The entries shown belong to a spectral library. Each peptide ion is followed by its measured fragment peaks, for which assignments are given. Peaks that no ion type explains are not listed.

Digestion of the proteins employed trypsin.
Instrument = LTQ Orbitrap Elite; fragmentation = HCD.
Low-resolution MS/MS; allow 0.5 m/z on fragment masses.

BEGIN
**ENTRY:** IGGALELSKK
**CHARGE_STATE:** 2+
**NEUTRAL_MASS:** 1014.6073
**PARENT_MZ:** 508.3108
Mass | Relative intensity | label
129.05 | 17 | y1-H2O
143.12 | 7 | a2
147.12 | 11 | y1
171.01 | 23 | b2
228.17 | 14 | b3
271.16 | 15 | a4
275.18 | 8 | y2
299.18 | 15 | b4
359.24 | 8 | y6++
362.26 | 12 | y3
423.37 | 39 | y8++
451.93 | 71 | y9++
475.33 | 13 | y4
541.31 | 9 | b6
604.40 | 30 | y5
605.34 | 8 | y5 13C
717.51 | 24 | y6
718.45 | 11 | y6 13C
788.56 | 6 | y7
845.54 | 35 | y8
846.61 | 14 | y8 13C
902.57 | 100 | y9
903.55 | 37 | y9 13C
END
P(correct): 99%

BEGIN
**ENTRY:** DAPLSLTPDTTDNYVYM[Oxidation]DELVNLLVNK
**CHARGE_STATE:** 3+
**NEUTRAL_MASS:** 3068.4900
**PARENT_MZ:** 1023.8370
Mass | Relative intensity | label
261.21 | 100 | y2
284.17 | 46 | b3
360.22 | 63 | y3
361.25 | 13 | y3 13C
397.17 | 24 | b4
466.26 | 28 | b5-H2O
473.39 | 47 | y4
474.34 | 14 | y4 13C
484.32 | 22 | b5
586.42 | 25 | y5
597.39 | 23 | b6
680.37 | 26 | b7-H2O
698.37 | 71 | b7
699.41 | 23 | b7 13C
700.49 | 67 | y6
701.51 | 23 | y6 13C
734.12 | 27 | y12++
799.54 | 46 | y7
800.54 | 16 | y7 13C
912.63 | 27 | y8
913.68 | 19 | y8 13C
1041.68 | 25 | y9
1156.69 | 53 | y10
1157.66 | 28 | y10 13C
1186.99 | 88 | y20++
1237.51 | 31 | y21++
1303.72 | 32 | y11
1304.78 | 28 | y11 13C
1341.73 | 13 | b13
1466.84 | 73 | y12
1467.84 | 55 | y12 13C
1565.90 | 15 | y13
1566.94 | 15 | y13 13C
1603.83 | 15 | b15
END
P(correct): 99%

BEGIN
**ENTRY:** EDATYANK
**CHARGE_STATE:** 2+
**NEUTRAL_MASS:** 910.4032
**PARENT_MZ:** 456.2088
Mass | Relative intensity | label
129.11 | 100 | y1-H2O
135.99 | 30 | imm. Y
147.20 | 72 | y1
261.07 | 32 | y2
332.18 | 82 | y3
447.52 | 76 | precursor-H2O++
495.34 | 89 | y4
596.40 | 56 | y5
END
P(correct): 98%